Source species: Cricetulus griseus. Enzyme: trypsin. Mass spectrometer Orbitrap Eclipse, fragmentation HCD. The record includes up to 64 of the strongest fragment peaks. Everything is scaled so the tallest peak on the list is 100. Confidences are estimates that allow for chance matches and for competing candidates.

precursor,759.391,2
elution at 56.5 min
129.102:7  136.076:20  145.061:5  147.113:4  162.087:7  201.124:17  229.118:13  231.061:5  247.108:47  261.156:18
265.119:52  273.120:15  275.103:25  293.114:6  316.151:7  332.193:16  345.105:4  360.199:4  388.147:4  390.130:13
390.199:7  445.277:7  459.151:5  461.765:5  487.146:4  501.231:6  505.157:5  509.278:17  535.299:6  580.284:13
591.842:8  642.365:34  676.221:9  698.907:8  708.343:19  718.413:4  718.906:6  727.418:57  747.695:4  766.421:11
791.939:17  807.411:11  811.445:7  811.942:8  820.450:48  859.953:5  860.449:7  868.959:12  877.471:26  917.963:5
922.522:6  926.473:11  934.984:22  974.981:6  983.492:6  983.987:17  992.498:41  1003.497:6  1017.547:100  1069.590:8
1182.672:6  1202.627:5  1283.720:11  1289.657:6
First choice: DISGQPLVQGYGGAR
Confidence in the match: 0.99
Modifications: none; Formula: C65H104N20O22; Theoretical neutral mass: 1516.7634 Da; Explained intensity: 28%; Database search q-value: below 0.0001; Neutral mass: 1516.767 Da
Marked peaks:
1017.547,y10
136.076,immonium Y
708.343,y7
509.278,y10++
201.124,a2
273.120,internal-SGQ
580.284,y6
229.118,b2
807.411,y8
316.151,b3
1289.657,y13
501.231,b5
1202.627,y12
360.199,y4
Likely interfering peptide: EYDDNGEGITLFRPSHLANK (3+, m/z 759.37): y1 147.113, y2 261.156, b2 293.114, y3 332.193, y4 445.277, y7 766.421, y8 922.522, y9 1069.590, y10 1182.672, y11 1283.720